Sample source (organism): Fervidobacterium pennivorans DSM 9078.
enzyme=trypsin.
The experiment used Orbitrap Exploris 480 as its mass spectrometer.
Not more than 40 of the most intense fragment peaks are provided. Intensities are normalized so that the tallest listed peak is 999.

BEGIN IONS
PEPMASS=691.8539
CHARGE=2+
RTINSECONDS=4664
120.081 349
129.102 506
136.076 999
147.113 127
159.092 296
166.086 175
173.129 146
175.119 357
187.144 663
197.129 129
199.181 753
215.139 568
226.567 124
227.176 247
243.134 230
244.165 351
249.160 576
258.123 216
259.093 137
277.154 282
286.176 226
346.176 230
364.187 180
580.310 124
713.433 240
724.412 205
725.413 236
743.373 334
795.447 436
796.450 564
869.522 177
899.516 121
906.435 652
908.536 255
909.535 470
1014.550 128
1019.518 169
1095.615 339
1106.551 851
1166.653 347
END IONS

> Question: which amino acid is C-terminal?
R, that is, arginine.

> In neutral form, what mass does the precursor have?
In daltons, 1381.693, from (m/z − 1.00728) × 2.

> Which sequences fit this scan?
1. LYSIYYIYER 99%

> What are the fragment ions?
136.076 Y immonium
175.119 y1
249.160 a2
277.154 b2
346.176 b3-H2O
364.187 b3
580.310 y4
743.373 y5
906.435 y6
1019.518 y7
1106.551 y8

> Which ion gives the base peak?
m/z 136.076 is due to Y immonium, that is, the immonium ion of tyrosine.

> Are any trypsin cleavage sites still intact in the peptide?
It has none.